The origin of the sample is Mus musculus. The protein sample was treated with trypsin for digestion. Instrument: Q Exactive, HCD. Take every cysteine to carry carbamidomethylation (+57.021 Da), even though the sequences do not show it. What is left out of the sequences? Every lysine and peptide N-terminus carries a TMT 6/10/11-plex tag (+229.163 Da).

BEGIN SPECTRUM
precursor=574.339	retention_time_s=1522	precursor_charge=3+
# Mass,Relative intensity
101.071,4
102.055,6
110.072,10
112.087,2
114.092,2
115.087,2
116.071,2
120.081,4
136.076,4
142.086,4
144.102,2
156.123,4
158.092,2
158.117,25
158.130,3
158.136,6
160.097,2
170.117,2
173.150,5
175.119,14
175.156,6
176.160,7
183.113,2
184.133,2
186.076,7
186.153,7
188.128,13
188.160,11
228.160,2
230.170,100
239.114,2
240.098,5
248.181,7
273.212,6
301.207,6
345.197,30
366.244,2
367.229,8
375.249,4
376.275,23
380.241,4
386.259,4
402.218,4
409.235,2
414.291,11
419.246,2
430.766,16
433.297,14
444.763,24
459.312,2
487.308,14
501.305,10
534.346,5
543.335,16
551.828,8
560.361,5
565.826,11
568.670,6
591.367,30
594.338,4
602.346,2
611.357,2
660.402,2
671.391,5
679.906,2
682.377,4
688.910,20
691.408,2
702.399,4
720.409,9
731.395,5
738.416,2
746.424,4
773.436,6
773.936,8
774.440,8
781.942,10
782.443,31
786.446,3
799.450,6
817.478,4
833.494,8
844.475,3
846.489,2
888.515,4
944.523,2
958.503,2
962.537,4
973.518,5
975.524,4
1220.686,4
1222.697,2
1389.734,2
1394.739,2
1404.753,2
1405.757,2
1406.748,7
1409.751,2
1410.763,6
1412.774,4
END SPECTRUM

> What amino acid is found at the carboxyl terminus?
The residue is lysine (K).

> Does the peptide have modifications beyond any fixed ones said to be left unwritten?
Nope.

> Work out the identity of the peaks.
102.055 (imm. E) | 230.170 (cleaved tag) | 345.197 (b(1)) | 376.275 (y(1)) | 380.241 (b(3) 2+) | 402.218 (b(2)) | 433.297 (y(2)) | 444.763 (b(4) 2+) | 501.305 (b(5) 2+) | 534.346 (y(3)) | 565.826 (b(6) 2+) | 568.670 (p-NH3 3+) | 591.367 (y(4)) | 594.338 (b(7) 2+) | 660.402 (y(8) 2+) | 679.906 (y(9)-H2O 2+) | 688.910 (y(9) 2+) | 702.399 (y(5)-H2O) | 720.409 (y(5)) | 833.494 (y(6)) | 888.515 (b(4)) | 944.523 (y(7)-H2O) | 962.537 (y(7))

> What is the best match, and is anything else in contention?
DGKELEGTGK
Posterior probability: 0.99

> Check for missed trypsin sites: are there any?
1 (after K3).

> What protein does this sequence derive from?
Titin (Ttn, A2ASS6), residues 23287 to 23296.